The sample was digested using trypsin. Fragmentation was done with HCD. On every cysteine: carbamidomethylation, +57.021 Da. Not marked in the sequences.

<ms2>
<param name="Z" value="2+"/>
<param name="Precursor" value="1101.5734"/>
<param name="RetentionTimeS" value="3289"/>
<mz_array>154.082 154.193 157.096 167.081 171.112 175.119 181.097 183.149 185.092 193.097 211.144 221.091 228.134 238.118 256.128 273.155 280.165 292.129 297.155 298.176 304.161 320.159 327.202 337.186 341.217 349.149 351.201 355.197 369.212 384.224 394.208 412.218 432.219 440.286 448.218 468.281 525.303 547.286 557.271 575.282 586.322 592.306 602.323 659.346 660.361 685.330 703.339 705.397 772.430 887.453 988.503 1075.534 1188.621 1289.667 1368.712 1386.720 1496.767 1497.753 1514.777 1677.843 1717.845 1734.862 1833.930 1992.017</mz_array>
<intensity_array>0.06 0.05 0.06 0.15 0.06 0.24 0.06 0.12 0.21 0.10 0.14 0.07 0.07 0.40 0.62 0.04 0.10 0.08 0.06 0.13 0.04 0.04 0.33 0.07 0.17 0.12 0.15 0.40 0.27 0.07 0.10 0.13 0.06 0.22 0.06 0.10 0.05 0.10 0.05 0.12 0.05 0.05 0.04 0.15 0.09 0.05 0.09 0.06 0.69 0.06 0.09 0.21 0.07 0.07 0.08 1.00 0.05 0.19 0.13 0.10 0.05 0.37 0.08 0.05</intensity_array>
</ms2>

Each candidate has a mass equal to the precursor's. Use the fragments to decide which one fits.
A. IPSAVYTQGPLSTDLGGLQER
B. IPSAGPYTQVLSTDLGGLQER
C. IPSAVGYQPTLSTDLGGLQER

(C)
Count of matched b and y ions: 17 for A, 15 for B and 21 for C.

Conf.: 99%
Peaks accounted for: 157.10 = internal-VG, 167.08 = internal-PS-H2O, 171.11 = internal-AV, 175.12 = y(1), 183.15 = a(2), 185.09 = internal-PS, 193.10 = internal-GY-CO, 211.14 = b(2), 221.09 = internal-GY, 228.13 = internal-AVG, 238.12 = internal-PSA-H2O, 256.13 = internal-PSA, 280.17 = b(3)-H2O, 292.13 = internal-YQ, 298.18 = b(3), 304.16 = y(2), 320.16 = internal-VGY, 341.22 = a(4), 349.15 = internal-GYQ, 351.20 = b(4)-H2O, 355.20 = internal-PSAV, 369.21 = b(4), 412.22 = internal-PSAVG, 432.22 = y(3), 440.29 = a(5), 448.22 = internal-VGYQ, 468.28 = b(5), 525.30 = b(6), 575.28 = internal-PSAVGY, 602.32 = y(5), 659.35 = y(6), 772.43 = y(7), 887.45 = y(8), 988.50 = y(9), 1075.53 = y(10), 1188.62 = y(11), 1289.67 = y(12), 1368.71 = y(13)-H2O, 1386.72 = y(13), 1496.77 = y(14)-H2O, 1497.75 = y(14)-NH3, 1514.78 = y(14), 1677.84 = y(15), 1717.85 = y(16)-NH3, 1734.86 = y(16), 1833.93 = y(17)